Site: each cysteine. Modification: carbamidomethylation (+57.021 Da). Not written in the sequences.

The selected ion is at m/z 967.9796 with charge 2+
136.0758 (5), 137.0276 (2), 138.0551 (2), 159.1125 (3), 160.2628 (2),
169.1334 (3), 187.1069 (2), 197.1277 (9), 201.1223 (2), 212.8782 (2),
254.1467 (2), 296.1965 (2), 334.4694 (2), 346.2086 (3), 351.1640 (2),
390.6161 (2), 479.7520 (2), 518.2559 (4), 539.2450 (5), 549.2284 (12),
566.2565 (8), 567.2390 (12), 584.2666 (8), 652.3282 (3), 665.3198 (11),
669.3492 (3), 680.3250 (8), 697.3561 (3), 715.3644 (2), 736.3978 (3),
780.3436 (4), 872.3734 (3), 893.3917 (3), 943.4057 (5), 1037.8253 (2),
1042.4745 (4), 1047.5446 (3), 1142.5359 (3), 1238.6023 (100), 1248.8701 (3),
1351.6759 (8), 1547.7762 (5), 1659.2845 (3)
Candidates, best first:
- TDNGPVIPVVYDFGDAQK	0.90
Modifications: none; Theoretical neutral mass: 1933.9422 Da; Bonds covered: 9 of 17; Observed mass: 1933.945 Da; Order not fixed by the main ion series: T1-G4, P5-V6, P8-V9, G14-D15, A16-K18
Fragment matches:
1238.6023,y11
567.2390,b6-17
665.3198,y6
197.1277,int PV
1351.6759,y12
680.3250,b7-17
584.2666,b6
566.2565,b6-18
943.4057,y8
1547.7762,y14
136.0758,Imm-Y
518.2559,y5
1042.4745,y9
780.3436,y7
169.1334,int PV-28
697.3561,b7
669.3492,a7
346.2086,y3
296.1965,int PVV
254.1467,int GPV

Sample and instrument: Taxon: Homo sapiens. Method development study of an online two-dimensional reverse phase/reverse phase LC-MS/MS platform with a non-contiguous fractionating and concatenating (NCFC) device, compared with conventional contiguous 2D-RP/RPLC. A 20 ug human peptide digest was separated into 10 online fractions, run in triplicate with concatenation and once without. Sample conditions: fraction: 07. MS/MS fragmentation: HCD.